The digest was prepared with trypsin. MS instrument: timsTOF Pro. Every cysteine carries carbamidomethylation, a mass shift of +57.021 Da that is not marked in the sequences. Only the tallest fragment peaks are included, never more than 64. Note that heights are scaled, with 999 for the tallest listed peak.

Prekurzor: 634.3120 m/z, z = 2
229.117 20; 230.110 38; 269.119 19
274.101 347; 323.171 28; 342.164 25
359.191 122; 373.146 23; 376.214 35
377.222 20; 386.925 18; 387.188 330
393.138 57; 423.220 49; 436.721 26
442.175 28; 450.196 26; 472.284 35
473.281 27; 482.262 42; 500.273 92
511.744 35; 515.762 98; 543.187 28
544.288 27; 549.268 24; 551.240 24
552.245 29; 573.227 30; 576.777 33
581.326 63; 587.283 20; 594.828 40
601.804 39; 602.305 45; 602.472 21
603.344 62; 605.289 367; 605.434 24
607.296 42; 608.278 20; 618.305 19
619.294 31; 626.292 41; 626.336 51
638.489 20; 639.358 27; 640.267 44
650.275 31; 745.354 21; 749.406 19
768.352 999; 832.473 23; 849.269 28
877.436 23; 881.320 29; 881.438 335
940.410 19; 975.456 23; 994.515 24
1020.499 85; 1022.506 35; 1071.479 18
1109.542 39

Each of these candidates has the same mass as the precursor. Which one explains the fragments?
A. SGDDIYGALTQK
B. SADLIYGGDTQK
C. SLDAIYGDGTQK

SADLIYGGDTQK, choice B. Per candidate, the matched b and y ions number 1 for A, 9 for B and 6 for C.

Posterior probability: 0.99
Labelled peaks:
376.214 y3
605.289 y6
768.352 y7
881.438 y8
994.515 y9
1109.542 y10
274.101 b3
387.188 b4
500.273 b5
359.191 y3-NH3
587.283 y6-H2O
482.262 b5-H2O
975.456 b10-H2O
229.117 internal DL
393.138 internal YGGD